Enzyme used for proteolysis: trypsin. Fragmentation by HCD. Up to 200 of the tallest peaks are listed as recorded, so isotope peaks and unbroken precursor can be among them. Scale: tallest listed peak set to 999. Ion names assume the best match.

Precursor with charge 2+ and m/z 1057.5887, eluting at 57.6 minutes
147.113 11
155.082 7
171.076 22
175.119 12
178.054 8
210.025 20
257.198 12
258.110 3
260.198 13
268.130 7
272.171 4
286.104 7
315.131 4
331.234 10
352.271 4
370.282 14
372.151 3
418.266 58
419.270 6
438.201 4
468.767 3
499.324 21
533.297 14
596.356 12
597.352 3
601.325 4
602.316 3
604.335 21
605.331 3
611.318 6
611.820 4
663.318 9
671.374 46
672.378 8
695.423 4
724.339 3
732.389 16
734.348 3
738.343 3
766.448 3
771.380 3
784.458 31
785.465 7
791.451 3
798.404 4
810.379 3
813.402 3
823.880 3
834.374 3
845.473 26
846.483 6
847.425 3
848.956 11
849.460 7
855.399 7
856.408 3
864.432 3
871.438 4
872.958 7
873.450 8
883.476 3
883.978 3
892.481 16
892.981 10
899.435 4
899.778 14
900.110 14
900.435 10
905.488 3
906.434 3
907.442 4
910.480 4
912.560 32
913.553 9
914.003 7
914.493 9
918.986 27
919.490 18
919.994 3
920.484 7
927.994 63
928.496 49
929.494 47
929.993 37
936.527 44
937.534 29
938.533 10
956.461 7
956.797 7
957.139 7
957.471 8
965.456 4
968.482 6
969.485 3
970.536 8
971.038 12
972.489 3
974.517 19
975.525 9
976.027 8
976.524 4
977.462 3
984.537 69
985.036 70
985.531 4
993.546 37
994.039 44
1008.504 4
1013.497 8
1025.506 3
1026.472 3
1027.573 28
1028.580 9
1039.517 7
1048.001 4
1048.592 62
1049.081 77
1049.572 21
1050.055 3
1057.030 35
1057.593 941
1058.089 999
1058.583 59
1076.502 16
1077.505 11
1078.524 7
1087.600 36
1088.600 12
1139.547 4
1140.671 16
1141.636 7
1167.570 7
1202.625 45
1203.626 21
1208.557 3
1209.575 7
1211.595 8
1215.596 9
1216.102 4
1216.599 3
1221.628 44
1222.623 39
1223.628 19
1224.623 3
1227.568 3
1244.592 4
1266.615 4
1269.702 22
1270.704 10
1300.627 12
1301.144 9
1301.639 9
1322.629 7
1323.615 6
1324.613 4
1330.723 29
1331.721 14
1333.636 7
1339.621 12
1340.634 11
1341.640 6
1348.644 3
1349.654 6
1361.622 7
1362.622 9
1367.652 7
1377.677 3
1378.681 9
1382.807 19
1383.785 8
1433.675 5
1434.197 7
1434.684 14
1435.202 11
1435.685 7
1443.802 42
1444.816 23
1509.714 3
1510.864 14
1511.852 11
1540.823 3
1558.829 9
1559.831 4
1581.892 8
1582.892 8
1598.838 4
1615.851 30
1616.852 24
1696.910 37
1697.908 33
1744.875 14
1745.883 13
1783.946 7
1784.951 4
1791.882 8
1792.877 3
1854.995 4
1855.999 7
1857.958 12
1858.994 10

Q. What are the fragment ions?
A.
- 147.11: y1
- 260.20: y2
- 331.23: y3
- 418.27: y4
- 533.30: y5
- 604.34: y6
- 732.39: y7
- 845.47: y8
- 974.52: y9
- 1087.60: y10
- 1202.63: y11
- 1330.72: y12
- 1443.80: y13
- 1558.83: y14
- 1615.85: y15
- 1744.88: y16
- 872.96: y16²⁺
- 1857.96: y17
- 993.55: y18²⁺
- 257.20: b2
- 370.28: b3
- 499.32: b4
- 671.37: b6
- 784.46: b7
- 912.56: b8
- 1027.57: b9
- 1140.67: b10
- 1269.70: b11
- 1382.81: b12
- 1510.86: b13
- 1581.89: b14
- 791.45: b14²⁺
- 1696.91: b15
- 848.96: b15²⁺
- 1783.95: b16
- 892.48: b16²⁺
- 1855.00: b17
- 927.99: b17²⁺
- 984.54: b18²⁺
- 1540.82: y14-H2O
- 1598.84: y15-NH3
- 864.43: y16-NH3²⁺
- 352.27: b3-H2O
- 766.45: b7-H2O
- 883.48: b16-H2O²⁺
- 918.99: b17-H2O²⁺
- 1048.59: prec-H2O²⁺
- 1057.59: prec²⁺
- 315.13: internal QAD
- 419.27: y4+i
- 672.38: b6+i
- 785.47: b7+i
- 846.48: y8+i
- 849.46: b15²⁺+i
- 883.98: b16-H2O²⁺+i
- 892.98: b16²⁺+i
- 919.49: b17-H2O²⁺+i
- 919.99: b17-H2O²⁺+2i
- 928.50: b17²⁺+i
- 975.53: y9+i
- 976.52: y9+2i
- 985.04: b18²⁺+i
- 985.53: b18²⁺+2i
- 994.04: y18²⁺+i
- 1028.58: b9+i
- 1058.09: prec²⁺+i
- 1058.58: prec²⁺+2i
- 1088.60: y10+i
- 1203.63: y11+i
- 1270.70: b11+i
- 1331.72: y12+i
- 1444.82: y13+i
- 1559.83: y14+i
- 1582.89: b14+i
- 1616.85: y15+i
- 1697.91: b15+i
- 1745.88: y16+i
- 1784.95: b16+i
- 1856.00: b17+i

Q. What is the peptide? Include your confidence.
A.
1) KKLEGDLKDLELQADSAIK (firm, 99%)

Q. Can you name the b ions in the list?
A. b2, b3, b4, b6, b7, b8, b9, b10, b11, b12, b13, b14, b15, b16, b17 and b18.

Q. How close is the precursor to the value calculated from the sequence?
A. The calculated value is m/z 1057.5888, and the resulting error is -0.1 ppm.